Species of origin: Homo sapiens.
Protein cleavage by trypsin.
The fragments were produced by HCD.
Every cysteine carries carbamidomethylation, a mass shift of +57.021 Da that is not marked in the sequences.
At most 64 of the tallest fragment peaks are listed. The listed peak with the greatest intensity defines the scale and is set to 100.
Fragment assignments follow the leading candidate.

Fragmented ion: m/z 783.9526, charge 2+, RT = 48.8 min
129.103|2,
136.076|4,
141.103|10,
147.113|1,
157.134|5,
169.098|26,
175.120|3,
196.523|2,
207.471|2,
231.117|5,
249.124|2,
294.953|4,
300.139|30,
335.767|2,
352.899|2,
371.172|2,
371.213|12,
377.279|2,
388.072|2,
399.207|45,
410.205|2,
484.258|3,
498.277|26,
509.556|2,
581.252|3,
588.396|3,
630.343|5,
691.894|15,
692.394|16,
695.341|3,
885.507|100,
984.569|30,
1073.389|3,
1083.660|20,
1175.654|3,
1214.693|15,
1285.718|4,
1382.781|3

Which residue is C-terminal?
Lysine, written K.

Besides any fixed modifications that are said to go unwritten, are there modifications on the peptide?
None.

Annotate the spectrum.
y(1)-H2O at 129.103, int. PA-CO at 141.103, y(1) at 147.113, a(2) at 157.134, int. PA at 169.098, int. MV at 231.117, int. PAM at 300.139, int. PAMV at 399.207, b(5) at 484.258, int. PAMVV at 498.277, y(13)++ at 691.894, y(13)++ M+1 at 692.394, y(8) at 885.507, y(9) at 984.569, y(10) at 1083.660, y(11) at 1214.693, y(12) at 1285.718, y(13) at 1382.781

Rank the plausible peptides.
  AIPAMVVPNATLLEK (prob. 99%)